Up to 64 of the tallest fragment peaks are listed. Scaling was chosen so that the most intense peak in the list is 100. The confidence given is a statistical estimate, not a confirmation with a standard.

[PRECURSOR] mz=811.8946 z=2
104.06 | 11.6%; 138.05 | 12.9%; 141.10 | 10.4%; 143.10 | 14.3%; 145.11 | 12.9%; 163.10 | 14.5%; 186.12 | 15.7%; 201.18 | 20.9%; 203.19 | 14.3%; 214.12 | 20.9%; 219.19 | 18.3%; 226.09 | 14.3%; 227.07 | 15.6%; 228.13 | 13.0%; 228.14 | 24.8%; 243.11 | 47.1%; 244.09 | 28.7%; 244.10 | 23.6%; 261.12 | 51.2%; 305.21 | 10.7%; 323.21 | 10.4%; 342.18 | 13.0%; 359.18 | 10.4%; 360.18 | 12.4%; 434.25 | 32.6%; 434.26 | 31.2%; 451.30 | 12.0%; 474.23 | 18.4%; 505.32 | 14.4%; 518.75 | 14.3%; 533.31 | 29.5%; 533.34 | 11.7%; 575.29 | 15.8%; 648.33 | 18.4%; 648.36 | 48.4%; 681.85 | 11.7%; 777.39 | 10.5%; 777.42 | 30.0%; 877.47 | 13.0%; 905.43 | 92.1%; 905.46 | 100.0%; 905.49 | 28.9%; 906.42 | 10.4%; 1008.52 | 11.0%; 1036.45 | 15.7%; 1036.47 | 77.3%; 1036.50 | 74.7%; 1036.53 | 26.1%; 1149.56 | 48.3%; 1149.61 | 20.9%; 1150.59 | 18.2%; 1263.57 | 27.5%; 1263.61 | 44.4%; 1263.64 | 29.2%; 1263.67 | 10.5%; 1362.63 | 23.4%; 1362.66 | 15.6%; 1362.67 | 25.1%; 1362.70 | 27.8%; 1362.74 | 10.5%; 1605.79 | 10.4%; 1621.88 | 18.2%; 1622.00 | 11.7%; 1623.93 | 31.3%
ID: [iTRAQ8plex]-EVDEQMINVQN
Estimated probability: 50%
Close rivals: [iTRAQ8plex]-EVDEQMLNVQN (50%)
These differ only by I and L, which have the same mass.
Observed mass: 1621.775 Da
Peaks accounted for for the first candidate: 243.11 = y2-H2O | 244.09 = y2-NH3 | 261.12 = y2 | 305.21 = intact tag | 360.18 = y3 | 434.25 = b1 | 474.23 = y4 | 505.32 = a2 | 648.36 = b3 | 777.39 = b4 | 905.46 = b5 | 1036.50 = b6 | 1149.56 = b7 | 1263.61 = b8 | 1362.70 = b9

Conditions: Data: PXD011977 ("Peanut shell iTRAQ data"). Species: Arachis hypogaea. Conditions of this sample: run type: fraction series; material: shell; extract: high-pH reversed-phase peptide fraction; itraq channels: mixed treatment conditions. The protein sample was treated with trypsin for digestion. Which instrument? TripleTOF 5600.